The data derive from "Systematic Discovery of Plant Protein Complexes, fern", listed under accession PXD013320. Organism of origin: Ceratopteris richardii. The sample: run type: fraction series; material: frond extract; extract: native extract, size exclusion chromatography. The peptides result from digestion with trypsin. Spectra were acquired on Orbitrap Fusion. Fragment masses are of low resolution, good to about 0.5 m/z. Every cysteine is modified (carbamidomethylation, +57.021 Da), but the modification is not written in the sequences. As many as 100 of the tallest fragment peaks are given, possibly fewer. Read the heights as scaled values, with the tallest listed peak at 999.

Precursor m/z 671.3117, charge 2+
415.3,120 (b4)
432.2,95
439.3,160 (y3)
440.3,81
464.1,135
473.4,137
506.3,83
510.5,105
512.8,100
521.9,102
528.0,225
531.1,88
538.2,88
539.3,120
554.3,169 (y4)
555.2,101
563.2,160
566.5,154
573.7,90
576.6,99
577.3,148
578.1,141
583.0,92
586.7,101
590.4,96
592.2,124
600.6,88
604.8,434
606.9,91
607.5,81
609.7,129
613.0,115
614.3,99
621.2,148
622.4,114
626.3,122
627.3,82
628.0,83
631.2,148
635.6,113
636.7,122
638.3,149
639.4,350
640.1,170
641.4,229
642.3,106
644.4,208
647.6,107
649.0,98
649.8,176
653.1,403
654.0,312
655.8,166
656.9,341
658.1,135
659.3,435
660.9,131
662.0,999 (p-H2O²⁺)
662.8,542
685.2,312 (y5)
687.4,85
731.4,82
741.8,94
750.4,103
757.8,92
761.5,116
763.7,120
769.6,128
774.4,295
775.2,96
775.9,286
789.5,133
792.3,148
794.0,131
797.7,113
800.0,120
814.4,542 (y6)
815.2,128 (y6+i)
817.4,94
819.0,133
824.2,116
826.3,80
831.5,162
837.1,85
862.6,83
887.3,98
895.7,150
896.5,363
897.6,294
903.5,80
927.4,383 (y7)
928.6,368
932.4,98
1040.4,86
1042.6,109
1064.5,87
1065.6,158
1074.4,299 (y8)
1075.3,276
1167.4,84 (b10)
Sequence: GPIM[Oxidation]LEMDTYR
Chance of being right: 99%
Formula: C57H92N14O19S2 | Theoretical neutral mass: 1340.6105 Da | Intensity explained: 19% | Bonds covered: 7 of 10 | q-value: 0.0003 | Source protein: Pyruvate dehydrogenase E1 component subunit alpha (KP509_03G022900, A0A8T2UXU2) | Residues: 286-296 | Observed mass: 1340.609 Da